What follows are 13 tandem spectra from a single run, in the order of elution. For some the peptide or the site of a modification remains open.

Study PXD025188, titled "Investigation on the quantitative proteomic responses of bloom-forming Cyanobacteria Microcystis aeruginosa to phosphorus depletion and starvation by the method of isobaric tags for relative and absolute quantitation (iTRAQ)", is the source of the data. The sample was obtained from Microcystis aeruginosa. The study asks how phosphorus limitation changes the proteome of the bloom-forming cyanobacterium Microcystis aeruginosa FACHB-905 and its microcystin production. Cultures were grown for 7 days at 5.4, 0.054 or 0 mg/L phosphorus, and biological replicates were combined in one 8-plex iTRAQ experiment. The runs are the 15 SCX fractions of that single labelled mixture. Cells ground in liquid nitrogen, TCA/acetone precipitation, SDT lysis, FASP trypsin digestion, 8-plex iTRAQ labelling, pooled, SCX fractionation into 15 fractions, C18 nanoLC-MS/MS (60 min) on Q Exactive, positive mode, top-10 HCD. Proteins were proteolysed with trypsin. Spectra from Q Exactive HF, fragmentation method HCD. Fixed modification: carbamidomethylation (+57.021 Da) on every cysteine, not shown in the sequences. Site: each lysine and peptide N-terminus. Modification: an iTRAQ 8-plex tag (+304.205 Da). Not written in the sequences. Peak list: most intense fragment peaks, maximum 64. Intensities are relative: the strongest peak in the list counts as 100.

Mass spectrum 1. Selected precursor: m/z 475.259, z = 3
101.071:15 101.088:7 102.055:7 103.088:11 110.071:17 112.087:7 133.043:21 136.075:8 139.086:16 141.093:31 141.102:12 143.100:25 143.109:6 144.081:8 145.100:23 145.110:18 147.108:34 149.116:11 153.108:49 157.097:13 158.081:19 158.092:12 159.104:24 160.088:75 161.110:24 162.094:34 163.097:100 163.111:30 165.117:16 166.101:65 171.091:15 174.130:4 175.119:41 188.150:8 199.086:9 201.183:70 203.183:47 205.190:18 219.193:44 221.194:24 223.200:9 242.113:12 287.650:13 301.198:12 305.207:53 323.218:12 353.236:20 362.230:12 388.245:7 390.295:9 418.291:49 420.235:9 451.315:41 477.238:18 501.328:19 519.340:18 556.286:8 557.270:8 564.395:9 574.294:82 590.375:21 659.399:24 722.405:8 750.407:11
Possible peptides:
#1 ITACVPSQSR isolated at M+1	0.99
Modifications: only the fixed ones | Cleavages seen: 7 of 9
Fragment ions:
| m/z | ion |
|---|---|
| 175.119 | y1 |
| 477.238 | y4 |
| 574.294 | y5 |
| 287.650 | y5^2 |
| 418.291 | b1 |
| 519.340 | b2 |
| 590.375 | b3 |
| 750.407 | b4 |
| 158.092 | y1-17 |
| 556.286 | y5-18 |
| 557.270 | y5-17 |
| 501.328 | b2-18 |
| 390.295 | a1 |
| 101.071 | immonium Q |
| 112.087 | immonium R-17 |
| 133.043 | immonium C(cam) |

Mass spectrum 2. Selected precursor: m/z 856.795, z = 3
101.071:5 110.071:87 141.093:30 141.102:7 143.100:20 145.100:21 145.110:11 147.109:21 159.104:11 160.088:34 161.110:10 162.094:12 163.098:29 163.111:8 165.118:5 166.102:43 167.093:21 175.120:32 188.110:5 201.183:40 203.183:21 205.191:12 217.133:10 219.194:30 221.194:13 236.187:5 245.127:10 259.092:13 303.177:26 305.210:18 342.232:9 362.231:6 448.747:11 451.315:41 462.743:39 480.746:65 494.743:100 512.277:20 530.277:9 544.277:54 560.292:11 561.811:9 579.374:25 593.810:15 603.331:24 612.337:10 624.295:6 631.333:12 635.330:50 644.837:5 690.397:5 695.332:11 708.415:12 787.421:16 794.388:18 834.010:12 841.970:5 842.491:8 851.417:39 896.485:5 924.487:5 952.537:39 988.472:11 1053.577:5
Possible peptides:
#1 GM(ox)DAVGHVVTVQTPFEGAK isolated at M+1	0.98
Modifications: oxidation on M2 | Cleavages seen: 13 of 18
Fragment ions:
| m/z | ion |
|---|---|
| 451.315 | y1 |
| 579.374 | y3 |
| 708.415 | y4 |
| 952.537 | y6 |
| 1053.577 | y7 |
| 362.231 | b1 |
| 624.295 | b3 |
| 695.332 | b4 |
| 794.388 | b5 |
| 851.417 | b6 |
| 988.472 | b7 |
| 494.743 | b7^2 |
| 544.277 | b8^2 |
| 593.810 | b9^2 |
| 690.397 | y4-18 |
| 560.292 | b3-64 |
| 631.333 | b4-64 |
| 787.421 | b6-64 |
| 635.330 | b10-18^2 |
| 101.071 | immonium Q |
| 110.071 | immonium H |
| 305.210 | cleaved tag |

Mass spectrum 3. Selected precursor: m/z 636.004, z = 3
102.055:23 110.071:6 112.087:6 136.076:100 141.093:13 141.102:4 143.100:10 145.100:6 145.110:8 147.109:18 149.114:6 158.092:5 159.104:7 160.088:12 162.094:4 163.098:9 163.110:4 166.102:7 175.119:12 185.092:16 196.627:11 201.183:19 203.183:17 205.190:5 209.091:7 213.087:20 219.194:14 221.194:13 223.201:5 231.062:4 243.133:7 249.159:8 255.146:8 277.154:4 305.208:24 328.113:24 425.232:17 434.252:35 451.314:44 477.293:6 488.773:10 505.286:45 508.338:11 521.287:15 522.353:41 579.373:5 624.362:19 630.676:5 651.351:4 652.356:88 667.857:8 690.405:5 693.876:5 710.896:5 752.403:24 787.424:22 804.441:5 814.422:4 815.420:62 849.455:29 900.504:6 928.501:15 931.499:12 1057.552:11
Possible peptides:
#1 EAFYLEPDDAK	0.99
Modifications: only the fixed ones | Cleavages seen: 9 of 10
Fragment ions:
| m/z | ion |
|---|---|
| 451.314 | y1 |
| 522.353 | y2 |
| 752.403 | y4 |
| 849.455 | y5 |
| 425.232 | y5^2 |
| 434.252 | b1 |
| 505.286 | b2 |
| 652.356 | b3 |
| 815.420 | b4 |
| 928.501 | b5 |
| 1057.552 | b6 |
| 477.293 | a2 |
| 624.362 | a3 |
| 787.424 | a4 |
| 900.504 | a5 |
| 185.092 | int. PD-28 |
| 213.087 | int. PD |
| 231.062 | int. DD |
| 243.133 | int. LE |
| 249.159 | int. YL-28 |
| 277.154 | int. YL |
| 328.113 | int. PDD |
| 102.055 | immonium E |
| 136.076 | immonium Y |
| 305.208 | cleaved tag |

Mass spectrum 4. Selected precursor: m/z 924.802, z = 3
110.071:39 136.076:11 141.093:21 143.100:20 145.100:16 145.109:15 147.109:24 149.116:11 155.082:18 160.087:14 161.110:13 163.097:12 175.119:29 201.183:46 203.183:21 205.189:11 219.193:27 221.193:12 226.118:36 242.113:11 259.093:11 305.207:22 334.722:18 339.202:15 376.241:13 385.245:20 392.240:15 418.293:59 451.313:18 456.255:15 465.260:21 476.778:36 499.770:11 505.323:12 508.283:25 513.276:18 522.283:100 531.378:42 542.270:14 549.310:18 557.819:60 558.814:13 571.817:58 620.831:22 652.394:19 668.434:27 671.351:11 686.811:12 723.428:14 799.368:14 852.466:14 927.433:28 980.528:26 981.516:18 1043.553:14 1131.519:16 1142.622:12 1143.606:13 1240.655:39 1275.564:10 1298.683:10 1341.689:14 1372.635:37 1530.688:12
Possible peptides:
#1 LLHTCNVVGTPGSGFGAAGEGYFR isolated at M+1	0.99
Modifications: only the fixed ones | Cleavages seen: 15 of 23
Fragment ions:
| m/z | ion |
|---|---|
| 175.119 | y1 |
| 542.270 | y4 |
| 799.368 | y7 |
| 927.433 | y9 |
| 1131.519 | y11 |
| 1275.564 | y13 |
| 1372.635 | y14 |
| 686.811 | y14^2 |
| 1530.688 | y16 |
| 418.293 | b1 |
| 531.378 | b2 |
| 668.434 | b3 |
| 334.722 | b3^2 |
| 385.245 | b4^2 |
| 465.260 | b5^2 |
| 1043.553 | b6 |
| 522.283 | b6^2 |
| 1142.622 | b7 |
| 571.817 | b7^2 |
| 376.241 | b4-18^2 |
| 456.255 | b5-18^2 |
| 513.276 | b6-18^2 |
| 155.082 | int. PG |
| 242.113 | int. PGS |
| 110.071 | immonium H |
| 136.076 | immonium Y |

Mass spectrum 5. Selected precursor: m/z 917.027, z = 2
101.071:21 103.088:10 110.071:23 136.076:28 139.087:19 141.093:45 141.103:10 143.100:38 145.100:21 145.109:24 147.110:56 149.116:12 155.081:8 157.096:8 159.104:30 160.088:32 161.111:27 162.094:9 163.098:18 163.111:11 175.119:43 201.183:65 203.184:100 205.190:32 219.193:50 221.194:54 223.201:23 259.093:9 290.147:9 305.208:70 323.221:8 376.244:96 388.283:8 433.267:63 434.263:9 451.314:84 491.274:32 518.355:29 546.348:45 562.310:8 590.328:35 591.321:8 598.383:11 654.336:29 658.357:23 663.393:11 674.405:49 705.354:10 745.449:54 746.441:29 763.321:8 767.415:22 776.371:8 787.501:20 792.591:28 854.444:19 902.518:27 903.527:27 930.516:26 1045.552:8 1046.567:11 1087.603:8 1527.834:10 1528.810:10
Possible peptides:
#1 AGIQLN(deam)ANFFK isolated at M+1	0.90
Modifications: deamidation on N6 | Cleavages seen: 9 of 10
Fragment ions:
| m/z | ion |
|---|---|
| 451.314 | y1 |
| 598.383 | y2 |
| 745.449 | y3 |
| 930.516 | y5 |
| 1045.552 | y6 |
| 376.244 | b1 |
| 433.267 | b2 |
| 546.348 | b3 |
| 674.405 | b4 |
| 787.501 | b5 |
| 902.518 | b6 |
| 1087.603 | b8 |
| 518.355 | a3 |
| 101.071 | immonium Q |
| 305.208 | cleaved tag |
| 903.527 | b6 isotope |

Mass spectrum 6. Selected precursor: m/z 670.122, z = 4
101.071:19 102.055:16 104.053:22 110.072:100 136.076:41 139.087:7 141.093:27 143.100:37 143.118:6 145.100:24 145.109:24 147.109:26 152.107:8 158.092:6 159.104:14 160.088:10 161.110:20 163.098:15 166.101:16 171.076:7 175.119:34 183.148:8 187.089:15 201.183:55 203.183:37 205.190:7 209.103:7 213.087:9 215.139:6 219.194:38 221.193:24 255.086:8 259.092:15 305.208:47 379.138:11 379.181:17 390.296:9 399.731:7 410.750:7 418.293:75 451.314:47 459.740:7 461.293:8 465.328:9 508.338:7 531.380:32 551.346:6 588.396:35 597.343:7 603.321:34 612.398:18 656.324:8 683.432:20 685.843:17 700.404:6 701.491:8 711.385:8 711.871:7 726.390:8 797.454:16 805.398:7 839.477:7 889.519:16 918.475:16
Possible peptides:
#1 IIGLSTGADDYMVKPFSPR isolated at M+2	0.65
Fragment ions:
| m/z | ion |
|---|---|
| 175.119 | y1 |
| 603.321 | y5 |
| 418.293 | b1 |
| 531.380 | b2 |
| 588.396 | b3 |
| 701.491 | b4 |
| 158.092 | y1-17 |
| 390.296 | a1 |
| 104.053 | immonium M |
| 136.076 | immonium Y |

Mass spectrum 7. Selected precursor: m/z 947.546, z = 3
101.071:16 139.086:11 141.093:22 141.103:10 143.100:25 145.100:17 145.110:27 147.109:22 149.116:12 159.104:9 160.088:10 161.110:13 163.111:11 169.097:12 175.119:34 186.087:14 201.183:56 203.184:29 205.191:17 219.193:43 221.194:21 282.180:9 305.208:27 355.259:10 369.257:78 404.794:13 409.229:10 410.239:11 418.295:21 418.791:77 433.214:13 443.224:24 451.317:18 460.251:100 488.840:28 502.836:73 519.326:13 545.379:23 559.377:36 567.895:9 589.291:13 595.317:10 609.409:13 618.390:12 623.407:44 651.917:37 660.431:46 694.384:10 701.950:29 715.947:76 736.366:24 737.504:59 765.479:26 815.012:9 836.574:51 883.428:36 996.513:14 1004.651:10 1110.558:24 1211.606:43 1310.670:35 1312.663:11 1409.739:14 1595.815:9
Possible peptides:
#1 KVPALQGQVVTNLFFEPSTR isolated at M+1	0.99
Modifications: only the fixed ones | Cleavages seen: 16 of 19
Fragment ions:
| m/z | ion |
|---|---|
| 175.119 | y1 |
| 460.251 | y4 |
| 589.291 | y5 |
| 736.366 | y6 |
| 883.428 | y7 |
| 996.513 | y8 |
| 1110.558 | y9 |
| 1211.606 | y10 |
| 1310.670 | y11 |
| 1409.739 | y12 |
| 737.504 | b1 |
| 369.257 | b1^2 |
| 836.574 | b2 |
| 418.791 | b2^2 |
| 1004.651 | b4 |
| 502.836 | b4^2 |
| 559.377 | b5^2 |
| 623.407 | b6^2 |
| 651.917 | b7^2 |
| 715.947 | b8^2 |
| 765.479 | b9^2 |
| 815.012 | b10^2 |
| 443.224 | y4-17 |
| 433.214 | y7-18^2 |
| 141.103 | int. PA-28 |
| 169.097 | int. PA |
| 186.087 | int. QG |
| 282.180 | int. PAL |
| 410.239 | int. PALQ |
| 595.317 | int. PALQGQ |
| 101.071 | immonium Q |
| 305.208 | cleaved tag |

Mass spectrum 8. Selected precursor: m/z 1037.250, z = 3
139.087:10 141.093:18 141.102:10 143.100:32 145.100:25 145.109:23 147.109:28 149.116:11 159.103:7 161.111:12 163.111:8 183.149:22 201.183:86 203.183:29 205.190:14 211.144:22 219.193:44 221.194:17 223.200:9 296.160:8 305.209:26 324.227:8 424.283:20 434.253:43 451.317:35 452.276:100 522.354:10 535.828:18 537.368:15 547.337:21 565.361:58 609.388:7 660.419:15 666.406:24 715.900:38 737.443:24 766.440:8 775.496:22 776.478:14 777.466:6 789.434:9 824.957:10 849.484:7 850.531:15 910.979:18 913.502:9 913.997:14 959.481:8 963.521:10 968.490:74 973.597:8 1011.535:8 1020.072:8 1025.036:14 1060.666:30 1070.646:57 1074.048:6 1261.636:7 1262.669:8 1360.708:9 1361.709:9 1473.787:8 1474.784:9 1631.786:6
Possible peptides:
#1 FIPN(deam)PFEKDEVIPPTPLNK isolated at M+1	0.40
Fragment ions:
| m/z | ion |
|---|---|
| 451.317 | y1 |
| 775.496 | y4 |
| 973.597 | y6 |
| 1070.646 | y7 |
| 535.828 | y7^2 |
| 452.276 | b1 |
| 565.361 | b2 |
| 849.484 | b9^2 |
| 913.997 | b10^2 |
| 963.521 | b11^2 |
| 1020.072 | b12^2 |
| 424.283 | a1 |
| 537.368 | a2 |
| 296.160 | int. PPT |
| 305.209 | cleaved tag |

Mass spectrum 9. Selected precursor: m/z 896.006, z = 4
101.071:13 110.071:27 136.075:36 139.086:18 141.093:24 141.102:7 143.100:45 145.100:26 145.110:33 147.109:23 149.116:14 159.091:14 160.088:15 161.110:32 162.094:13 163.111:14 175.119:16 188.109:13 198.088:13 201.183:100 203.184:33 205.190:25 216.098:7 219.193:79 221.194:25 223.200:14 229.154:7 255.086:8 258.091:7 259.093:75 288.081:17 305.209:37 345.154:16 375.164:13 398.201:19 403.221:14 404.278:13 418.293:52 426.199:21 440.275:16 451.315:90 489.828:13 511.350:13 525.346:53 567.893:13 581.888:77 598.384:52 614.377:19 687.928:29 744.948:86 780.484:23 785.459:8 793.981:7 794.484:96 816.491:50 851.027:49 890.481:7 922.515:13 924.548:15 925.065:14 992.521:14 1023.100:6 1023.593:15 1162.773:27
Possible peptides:
#1 IKQALPDGGVIFNTLN(deam)GDSNVAFFK isolated at M+2	0.60
#2 IKQALPDGGVIFNTLNGDSNVAFFK isolated at M+3	0.15
#3 IKQALPDGGVIFN(deam)TLNGDSNVAFFK isolated at M+2	0.10
#4 IKQALPDGGVIFNTLNGDSN(deam)VAFFK isolated at M+2	0.05
The extra dalton could be deamidation or an isotope peak.
Fragment ions (first sequence):
| m/z | ion |
|---|---|
| 451.315 | y1 |
| 598.384 | y2 |
| 816.491 | y4 |
| 418.293 | b1 |
| 489.828 | b3^2 |
| 525.346 | b4^2 |
| 1162.773 | b5 |
| 581.888 | b5^2 |
| 687.928 | b7^2 |
| 744.948 | b9^2 |
| 794.484 | b10^2 |
| 851.027 | b11^2 |
| 924.548 | b12^2 |
| 1023.100 | b14-18^2 |
| 1023.593 | b14-17^2 |
| 288.081 | int. N(deam)GD |
| 426.199 | int. PDGGV |
| 101.071 | immonium Q |
| 305.209 | cleaved tag |

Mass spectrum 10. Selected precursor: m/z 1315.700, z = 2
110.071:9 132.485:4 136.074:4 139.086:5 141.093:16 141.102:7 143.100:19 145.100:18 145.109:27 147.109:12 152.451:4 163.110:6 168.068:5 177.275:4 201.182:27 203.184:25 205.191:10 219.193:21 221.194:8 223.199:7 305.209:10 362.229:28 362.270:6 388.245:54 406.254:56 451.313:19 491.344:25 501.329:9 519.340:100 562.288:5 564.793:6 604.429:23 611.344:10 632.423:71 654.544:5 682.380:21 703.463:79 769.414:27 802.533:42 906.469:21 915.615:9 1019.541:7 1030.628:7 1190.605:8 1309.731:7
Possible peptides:
#1 TLIAVIDYDMGNLHSACK isolated at M+1	0.99
Modifications: only the fixed ones | Cleavages seen: 14 of 17
Fragment ions:
| m/z | ion |
|---|---|
| 451.313 | y1 |
| 611.344 | y2 |
| 682.380 | y3 |
| 769.414 | y4 |
| 906.469 | y5 |
| 1019.541 | y6 |
| 1190.605 | y8 |
| 406.254 | b1 |
| 519.340 | b2 |
| 632.423 | b3 |
| 703.463 | b4 |
| 802.533 | b5 |
| 915.615 | b6 |
| 1030.628 | b7 |
| 501.329 | b2-18 |
| 491.344 | a2 |
| 604.429 | a3 |
| 110.071 | immonium H |
| 136.074 | immonium Y |
| 305.209 | cleaved tag |

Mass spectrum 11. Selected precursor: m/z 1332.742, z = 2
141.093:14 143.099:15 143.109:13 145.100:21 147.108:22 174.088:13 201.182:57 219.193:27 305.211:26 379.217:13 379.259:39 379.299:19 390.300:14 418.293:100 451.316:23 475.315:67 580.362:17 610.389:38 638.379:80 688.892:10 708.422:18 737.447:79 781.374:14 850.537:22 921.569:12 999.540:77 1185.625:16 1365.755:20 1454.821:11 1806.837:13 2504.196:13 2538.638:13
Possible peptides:
#1 LGYVIATDLDIWPGHQEK isolated at M+1	0.99
Modifications: only the fixed ones | Cleavages seen: 12 of 17
Fragment ions:
| m/z | ion |
|---|---|
| 451.316 | y1 |
| 580.362 | y2 |
| 708.422 | y3 |
| 999.540 | y6 |
| 1185.625 | y7 |
| 418.293 | b1 |
| 475.315 | b2 |
| 638.379 | b3 |
| 737.447 | b4 |
| 850.537 | b5 |
| 921.569 | b6 |
| 1365.755 | b10 |
| 390.300 | a1 |
| 610.389 | a3 |
| 305.211 | cleaved tag |

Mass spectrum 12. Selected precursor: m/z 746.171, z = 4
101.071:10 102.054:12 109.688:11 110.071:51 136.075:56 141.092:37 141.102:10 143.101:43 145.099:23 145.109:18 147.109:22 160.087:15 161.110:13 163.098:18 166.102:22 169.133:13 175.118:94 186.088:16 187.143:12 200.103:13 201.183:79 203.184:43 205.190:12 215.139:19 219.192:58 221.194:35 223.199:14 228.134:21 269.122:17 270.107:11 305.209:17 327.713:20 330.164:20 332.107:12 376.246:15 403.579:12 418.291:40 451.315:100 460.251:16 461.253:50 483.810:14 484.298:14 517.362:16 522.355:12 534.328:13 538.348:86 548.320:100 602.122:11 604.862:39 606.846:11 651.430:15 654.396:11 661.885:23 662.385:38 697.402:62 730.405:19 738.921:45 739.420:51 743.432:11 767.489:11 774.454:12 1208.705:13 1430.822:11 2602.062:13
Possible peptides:
#1 LVHLAQEINATLLTN(deam)DYNLSK isolated at M+2	0.45
#2 LVHLAQEINATLLTNDYN(deam)LSK isolated at M+2	0.30
#3 LVHLAQEINATLLTNDYNLSK isolated at M+3	0.15
The extra dalton could be deamidation or an isotope peak.
Fragment ions (first sequence):
| m/z | ion |
|---|---|
| 451.315 | y1 |
| 538.348 | y2 |
| 651.430 | y3 |
| 418.291 | b1 |
| 517.362 | b2 |
| 327.713 | b3^2 |
| 548.320 | b7^2 |
| 1208.705 | b8 |
| 604.862 | b8^2 |
| 661.885 | b9^2 |
| 697.402 | b10^2 |
| 738.921 | b11-18^2 |
| 739.420 | b11-17^2 |
| 186.088 | int. NA |
| 187.143 | int. TL-28 |
| 200.103 | int. AQ |
| 215.139 | int. TL |
| 228.134 | int. IN |
| 330.164 | int. LTN(deam) |
| 332.107 | int. TN(deam)D |
| 101.071 | immonium Q |
| 102.054 | immonium E |
| 110.071 | immonium H |
| 136.075 | immonium Y |
| 305.209 | cleaved tag |
| 662.385 | b9^2 isotope |

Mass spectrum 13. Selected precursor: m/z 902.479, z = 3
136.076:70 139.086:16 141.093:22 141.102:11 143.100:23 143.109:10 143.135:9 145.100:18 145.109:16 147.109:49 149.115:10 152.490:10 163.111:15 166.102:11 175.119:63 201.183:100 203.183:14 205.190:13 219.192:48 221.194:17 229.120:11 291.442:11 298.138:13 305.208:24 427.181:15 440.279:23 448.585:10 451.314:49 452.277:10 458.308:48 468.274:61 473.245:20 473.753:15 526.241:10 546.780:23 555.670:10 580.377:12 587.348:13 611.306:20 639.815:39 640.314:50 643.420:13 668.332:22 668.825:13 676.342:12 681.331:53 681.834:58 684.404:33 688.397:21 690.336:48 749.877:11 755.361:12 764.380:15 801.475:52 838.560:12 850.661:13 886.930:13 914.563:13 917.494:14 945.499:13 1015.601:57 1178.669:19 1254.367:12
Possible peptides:
#1 REPEEFEGTFYTLLTEGLIR isolated at M+1	0.99
Modifications: only the fixed ones | Cleavages seen: 13 of 19
Fragment ions:
| m/z | ion |
|---|---|
| 175.119 | y1 |
| 458.308 | y4 |
| 587.348 | y5 |
| 688.397 | y6 |
| 801.475 | y7 |
| 914.563 | y8 |
| 1015.601 | y9 |
| 1178.669 | y10 |
| 945.499 | b5 |
| 473.245 | b5^2 |
| 546.780 | b6^2 |
| 611.306 | b7^2 |
| 639.815 | b8^2 |
| 690.336 | b9^2 |
| 681.331 | b9-18^2 |
| 681.834 | b9-17^2 |
| 755.361 | b10-17^2 |
| 886.930 | b12-18^2 |
| 917.494 | a5 |
| 136.076 | immonium Y |
| 640.314 | b8^2 isotope |